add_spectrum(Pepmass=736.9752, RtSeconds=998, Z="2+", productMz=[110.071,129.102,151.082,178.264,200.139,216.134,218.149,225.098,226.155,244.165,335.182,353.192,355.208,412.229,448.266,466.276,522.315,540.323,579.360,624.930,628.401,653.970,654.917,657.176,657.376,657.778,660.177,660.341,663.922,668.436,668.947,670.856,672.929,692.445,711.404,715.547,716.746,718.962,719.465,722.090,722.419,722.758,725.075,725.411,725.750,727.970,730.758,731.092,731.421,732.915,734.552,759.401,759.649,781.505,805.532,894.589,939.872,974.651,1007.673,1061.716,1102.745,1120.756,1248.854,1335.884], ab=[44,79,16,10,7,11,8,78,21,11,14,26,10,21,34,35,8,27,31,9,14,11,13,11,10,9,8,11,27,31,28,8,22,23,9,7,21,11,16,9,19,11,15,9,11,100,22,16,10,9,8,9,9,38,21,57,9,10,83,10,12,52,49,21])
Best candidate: HSKIIIIKKGHAK (near certain, 99%)
PTMs: none | Molecular formula: C68H121N21O15 | Precursor error: +0.5 ppm | Backbone bonds with an ion: 12 of 12 | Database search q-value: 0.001 | Protein match: Insulin-like growth factor-binding protein 3 (IGFBP3, P17936) | Stretches of unproven order: none
Fragment annotation: {"y(2)": 218.15, "y(3)": 355.21, "y(4)": 412.23, "y(5)": 540.32, "y(7)": 781.51, "y(8)": 894.59, "y(9)": 1007.67, "y(10)": 1120.76, "y(11)": 1248.85, "y(11)²⁺": 624.93, "y(12)": 1335.88, "b(2)": 225.10, "b(3)": 353.19, "b(4)": 466.28, "b(5)": 579.36, "b(6)": 692.45, "b(7)": 805.53, "b(9)": 1061.72, "b(11)²⁺": 628.40, "b(12)²⁺": 663.92, "y(1)-H2O": 129.10, "y(2)-H2O": 200.14, "b(3)-H2O": 335.18, "b(4)-H2O": 448.27, "b(12)-H2O²⁺": 654.92, "precursor-H2O²⁺": 727.97, "SK internal": 216.13, "immonium H": 110.07}

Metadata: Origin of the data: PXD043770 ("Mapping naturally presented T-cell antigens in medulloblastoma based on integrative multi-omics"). Sample: Homo sapiens. Sample conditions: material: brain tumor tissue; clinical group: medulloblastoma; extract: HLA class II immunoprecipitation (Tü39 and L243). There was no protease digestion in this experiment. MS instrument: Orbitrap Fusion Lumos | fragmentation: HCD.